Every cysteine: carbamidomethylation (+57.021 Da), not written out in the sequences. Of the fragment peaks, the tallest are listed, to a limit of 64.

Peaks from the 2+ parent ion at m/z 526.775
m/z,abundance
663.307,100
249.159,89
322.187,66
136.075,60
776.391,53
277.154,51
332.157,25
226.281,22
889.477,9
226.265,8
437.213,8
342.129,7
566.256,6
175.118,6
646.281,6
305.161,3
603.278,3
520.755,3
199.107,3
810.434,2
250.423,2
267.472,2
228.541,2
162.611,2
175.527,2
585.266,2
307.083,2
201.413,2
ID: YLLPEDFR - 99%
PTMs: none; Formula: C50H73N11O14; Theoretical neutral mass: 1051.5338 Da; Cleavages seen: 7 of 7; Protein: CobW C-terminal domain-containing protein (CHLRE_16g692901v5, A0A2K3CSE2); Organism: Chlamydomonas reinhardtii; Precursor neutral mass: 1051.535 Da; Stretches of unproven order: none
Marked peaks: {"663.307": "y5", "249.159": "a2", "322.187": "y2", "136.075": "Y immonium", "776.391": "y6", "277.154": "b2", "332.157": "y5^2+", "889.477": "y7", "437.213": "y3", "342.129": "PED internal", "566.256": "y4", "175.118": "y1", "646.281": "y5-17", "305.161": "y2-17"}

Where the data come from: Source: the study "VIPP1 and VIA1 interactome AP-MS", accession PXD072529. Species in the dataset: Synechocystis sp. PCC 6803 and Chlamydomonas reinhardtii. Conditions of this sample: extract: co-immunoprecipitation eluate, in-gel trypsin digest. enzyme=trypsin. Fragmentation was carried out by HCD.